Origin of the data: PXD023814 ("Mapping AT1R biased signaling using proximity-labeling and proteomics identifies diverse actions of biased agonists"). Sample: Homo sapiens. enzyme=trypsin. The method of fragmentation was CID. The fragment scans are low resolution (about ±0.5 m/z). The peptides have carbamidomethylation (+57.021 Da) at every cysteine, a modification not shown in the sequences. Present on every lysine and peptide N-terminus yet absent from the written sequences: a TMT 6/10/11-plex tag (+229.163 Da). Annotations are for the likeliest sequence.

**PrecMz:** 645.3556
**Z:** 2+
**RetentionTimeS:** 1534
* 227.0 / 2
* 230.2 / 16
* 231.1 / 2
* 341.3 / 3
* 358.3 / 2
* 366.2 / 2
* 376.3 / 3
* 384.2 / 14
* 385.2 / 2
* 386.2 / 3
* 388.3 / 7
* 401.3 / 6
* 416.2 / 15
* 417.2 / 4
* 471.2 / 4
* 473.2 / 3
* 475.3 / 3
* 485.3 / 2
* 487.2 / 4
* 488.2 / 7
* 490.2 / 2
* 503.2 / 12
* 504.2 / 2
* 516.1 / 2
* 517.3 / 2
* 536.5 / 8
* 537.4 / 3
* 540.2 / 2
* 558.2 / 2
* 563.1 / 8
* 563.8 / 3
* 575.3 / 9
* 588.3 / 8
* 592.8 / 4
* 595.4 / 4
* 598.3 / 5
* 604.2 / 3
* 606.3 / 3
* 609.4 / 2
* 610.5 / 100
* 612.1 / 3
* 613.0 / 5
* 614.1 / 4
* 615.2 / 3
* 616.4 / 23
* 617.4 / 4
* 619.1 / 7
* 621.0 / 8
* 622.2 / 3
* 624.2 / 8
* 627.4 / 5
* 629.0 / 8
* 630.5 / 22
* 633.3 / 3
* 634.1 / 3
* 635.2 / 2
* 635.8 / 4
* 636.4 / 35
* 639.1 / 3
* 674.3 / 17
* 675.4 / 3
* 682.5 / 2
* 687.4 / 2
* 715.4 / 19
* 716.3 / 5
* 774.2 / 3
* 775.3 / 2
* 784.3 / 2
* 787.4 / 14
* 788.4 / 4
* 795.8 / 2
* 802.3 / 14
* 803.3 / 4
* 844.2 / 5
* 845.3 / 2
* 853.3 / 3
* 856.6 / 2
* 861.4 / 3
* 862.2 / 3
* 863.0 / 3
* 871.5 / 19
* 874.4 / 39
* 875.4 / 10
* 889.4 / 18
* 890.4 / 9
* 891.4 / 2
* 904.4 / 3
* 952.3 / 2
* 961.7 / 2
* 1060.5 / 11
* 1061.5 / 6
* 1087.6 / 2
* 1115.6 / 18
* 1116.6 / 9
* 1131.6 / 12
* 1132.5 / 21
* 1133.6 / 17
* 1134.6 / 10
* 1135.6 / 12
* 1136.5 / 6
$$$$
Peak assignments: y3 +PER at 401.3, y4 +S at 488.2, y5 +S at 575.3, y6 +V at 674.3, y7 +I at 787.4, y8 +S at 874.4, b1 +W at 416.2, b2 +S at 503.2, b3 +I at 616.4, b4 +V at 715.4, b5 +S at 802.3, b6 +S at 889.4, b8 +PE at 1115.6, y3-NH3 at 384.2, y4-NH3 at 471.2, y5-NH3 at 558.2, b2-H2O at 485.3, b3-H2O at 598.3, b6-H2O at 871.5, a1 at 388.3, a2 at 475.3, a3 at 588.3, a4 at 687.4, a8 at 1087.6, precursor-H2O^2 at 636.4, y3-NH3 isotope at 385.2, b1 isotope at 417.2, b2 isotope at 504.2, b3 isotope at 617.4, y6 isotope at 675.4, b4 isotope at 716.3, y7 isotope at 788.4, b5 isotope at 803.3, y8 isotope at 875.4, b6 isotope at 890.4, b8 isotope at 1116.6
Proposed sequence: WSIVSSPER
Conf.: 0.99
Modifications: only the fixed ones
Theoretical neutral mass: 1288.6978 Da
Share of listed intensity explained: 47%
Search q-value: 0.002
From protein: Tyrosine-protein phosphatase non-receptor type 13 (PTPN13, Q12923)
Species: Homo sapiens
Residues the ladder does not order: P7-E8